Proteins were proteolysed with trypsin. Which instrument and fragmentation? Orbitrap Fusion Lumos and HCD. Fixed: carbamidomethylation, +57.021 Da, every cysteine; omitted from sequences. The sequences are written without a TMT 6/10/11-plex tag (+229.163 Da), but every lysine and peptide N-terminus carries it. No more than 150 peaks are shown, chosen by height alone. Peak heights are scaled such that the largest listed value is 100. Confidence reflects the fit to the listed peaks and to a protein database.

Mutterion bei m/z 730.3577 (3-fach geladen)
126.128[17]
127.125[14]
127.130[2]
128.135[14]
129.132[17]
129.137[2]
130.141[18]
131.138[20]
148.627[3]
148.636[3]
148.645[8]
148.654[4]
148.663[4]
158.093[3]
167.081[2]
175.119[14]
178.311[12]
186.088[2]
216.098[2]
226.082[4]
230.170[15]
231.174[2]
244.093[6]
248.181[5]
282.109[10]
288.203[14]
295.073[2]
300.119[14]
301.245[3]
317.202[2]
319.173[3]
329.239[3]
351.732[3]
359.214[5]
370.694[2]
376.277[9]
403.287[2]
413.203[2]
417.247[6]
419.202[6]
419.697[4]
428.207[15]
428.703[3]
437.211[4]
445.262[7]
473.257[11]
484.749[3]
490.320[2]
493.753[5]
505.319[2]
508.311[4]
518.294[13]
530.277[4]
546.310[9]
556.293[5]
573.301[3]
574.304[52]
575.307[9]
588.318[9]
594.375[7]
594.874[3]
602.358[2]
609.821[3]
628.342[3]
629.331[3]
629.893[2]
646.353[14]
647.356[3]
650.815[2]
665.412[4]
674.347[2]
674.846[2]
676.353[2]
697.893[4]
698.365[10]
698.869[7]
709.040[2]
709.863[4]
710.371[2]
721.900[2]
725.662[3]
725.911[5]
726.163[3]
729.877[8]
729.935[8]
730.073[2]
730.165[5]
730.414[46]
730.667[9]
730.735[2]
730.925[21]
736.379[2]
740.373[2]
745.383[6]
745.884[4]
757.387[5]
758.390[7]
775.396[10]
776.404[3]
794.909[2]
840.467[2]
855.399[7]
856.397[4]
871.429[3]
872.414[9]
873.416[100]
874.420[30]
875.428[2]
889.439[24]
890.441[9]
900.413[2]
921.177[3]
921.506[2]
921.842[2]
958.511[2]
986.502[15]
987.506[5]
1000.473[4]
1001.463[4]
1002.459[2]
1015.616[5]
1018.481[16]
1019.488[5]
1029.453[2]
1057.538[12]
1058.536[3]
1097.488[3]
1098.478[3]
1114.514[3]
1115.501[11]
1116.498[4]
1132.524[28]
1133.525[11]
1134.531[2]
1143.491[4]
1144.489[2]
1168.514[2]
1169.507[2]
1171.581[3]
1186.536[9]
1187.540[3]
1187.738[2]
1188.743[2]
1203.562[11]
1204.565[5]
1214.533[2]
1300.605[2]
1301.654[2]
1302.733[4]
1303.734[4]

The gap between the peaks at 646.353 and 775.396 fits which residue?
A residue mass of 129.043, that of glutamate (E), matches the observed gap of 129.043.

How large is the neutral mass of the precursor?
Neutral mass: 2188.051 Da; formula: (m/z − 1.00728) × 3.

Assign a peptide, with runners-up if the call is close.
ENTPSDLANENEQTELR (prob. 99%)

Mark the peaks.
126.128 tag reporter, 127.125 tag reporter, 127.130 tag reporter, 128.135 tag reporter, 129.132 tag reporter, 129.137 tag reporter, 130.141 tag reporter, 131.138 tag reporter, 158.093 y1-NH3+, 175.119 y1+, 186.088 internal AN, 216.098 internal NT, 226.082 internal NE-H2O, 230.170 whole tag, 231.174 whole tag M+1, 244.093 internal NE, 282.109 internal PSD-H2O, 288.203 y2+, 300.119 internal PSD, 359.214 b1+, 413.203 internal PSDL, 417.247 y3+, 445.262 a2+, 473.257 b2+, 518.294 y4+, 546.310 a3+, 556.293 b3-H2O+, 574.304 b3+, 575.307 b3+ M+1, 628.342 y5-H2O+, 629.331 y5-NH3+, 646.353 y5+, 647.356 y5+ M+1, 740.373 b5-H2O+, 757.387 y6-H2O+, 758.390 b5+, 775.396 y6+, 776.404 y6+ M+1, 855.399 b6-H2O+, 856.397 b6-H2O+ M+1, 871.429 y7-H2O+, 872.414 y7-NH3+, 873.416 b6+, 874.420 b6+ M+1, 875.428 b6+ M+2, 889.439 y7+, 890.441 y7+ M+1, 958.511 a7+, 986.502 b7+, 987.506 b7+ M+1, 1000.473 y8-H2O+, 1001.463 y8-NH3+, 1002.459 y8-NH3+ M+1, 1018.481 y8+, 1019.488 y8+ M+1, 1057.538 b8+, 1058.536 b8+ M+1, 1114.514 y9-H2O+, 1115.501 y9-NH3+, 1116.498 y9-NH3+ M+1, 1132.524 y9+, 1133.525 y9+ M+1, 1134.531 y9+ M+2, 1171.581 b9+, 1186.536 y10-NH3+, 1187.540 y10-NH3+ M+1, 1203.562 y10+, 1204.565 y10+ M+1

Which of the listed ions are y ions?
y1, y2, y3, y4, y5, y6, y7, y8, y9 and y10.